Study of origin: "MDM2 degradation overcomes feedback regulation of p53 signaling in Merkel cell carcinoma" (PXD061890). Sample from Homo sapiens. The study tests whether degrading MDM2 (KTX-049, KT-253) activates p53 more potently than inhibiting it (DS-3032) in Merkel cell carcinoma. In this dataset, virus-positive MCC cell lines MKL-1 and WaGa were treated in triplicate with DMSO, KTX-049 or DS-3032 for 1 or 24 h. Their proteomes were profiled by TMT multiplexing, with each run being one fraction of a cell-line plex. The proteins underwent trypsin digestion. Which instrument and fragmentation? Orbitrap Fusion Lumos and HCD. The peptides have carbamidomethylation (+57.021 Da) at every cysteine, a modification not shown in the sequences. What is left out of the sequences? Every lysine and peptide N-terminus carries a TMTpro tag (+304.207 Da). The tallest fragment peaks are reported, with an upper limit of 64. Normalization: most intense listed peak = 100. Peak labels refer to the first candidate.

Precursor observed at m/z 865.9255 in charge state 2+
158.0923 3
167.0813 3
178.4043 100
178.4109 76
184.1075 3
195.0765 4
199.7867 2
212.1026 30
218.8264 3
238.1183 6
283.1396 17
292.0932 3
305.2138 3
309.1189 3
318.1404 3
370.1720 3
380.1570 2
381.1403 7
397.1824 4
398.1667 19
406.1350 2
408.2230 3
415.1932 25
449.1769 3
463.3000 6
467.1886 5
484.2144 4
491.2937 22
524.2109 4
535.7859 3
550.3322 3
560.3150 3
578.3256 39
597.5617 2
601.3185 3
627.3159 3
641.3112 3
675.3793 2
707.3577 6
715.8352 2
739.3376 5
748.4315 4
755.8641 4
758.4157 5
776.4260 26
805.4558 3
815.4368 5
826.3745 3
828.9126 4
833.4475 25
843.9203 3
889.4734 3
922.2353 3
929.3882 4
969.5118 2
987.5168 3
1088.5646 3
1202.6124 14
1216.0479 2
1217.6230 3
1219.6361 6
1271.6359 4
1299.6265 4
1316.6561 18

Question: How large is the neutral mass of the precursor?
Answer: 1729.836 Da, where the mass equals 2 times (m/z − 1.00728).

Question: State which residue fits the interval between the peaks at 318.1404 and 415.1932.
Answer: The gap is 97.0528, which matches proline (P), residue mass 97.0528.

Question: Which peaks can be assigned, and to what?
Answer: 212.1026 internal-GPG | 283.1396 internal-PNA | 305.2138 whole tag | 318.1404 y3 | 370.1720 internal-PGTN | 397.1824 y4-H2O | 398.1667 y4-NH3 | 415.1932 y4 | 463.3000 a1 | 484.2144 internal-PGTNN | 491.2937 b1 | 550.3322 a2 | 560.3150 b2-H2O | 578.3256 b2 | 675.3793 b3 | 748.4315 a4 | 758.4157 b4-H2O | 776.4260 b4 | 805.4558 a5 | 815.4368 b5-H2O | 833.4475 b5 | 969.5118 b7-H2O | 987.5168 b7 | 1088.5646 b8 | 1202.6124 b9 | 1299.6265 b10-NH3 | 1316.6561 b10

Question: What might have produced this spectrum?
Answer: {"WSPTGPGTNNPNAN": "99%"}

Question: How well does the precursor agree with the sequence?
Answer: The calculated m/z is 865.9245, so the error is +1.2 ppm.

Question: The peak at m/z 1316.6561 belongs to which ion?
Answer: Identity of m/z 1316.6561: b10 - the first 10 residues (WSPTGPGTNN), charge 1+.

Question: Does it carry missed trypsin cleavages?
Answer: No missed cleavages.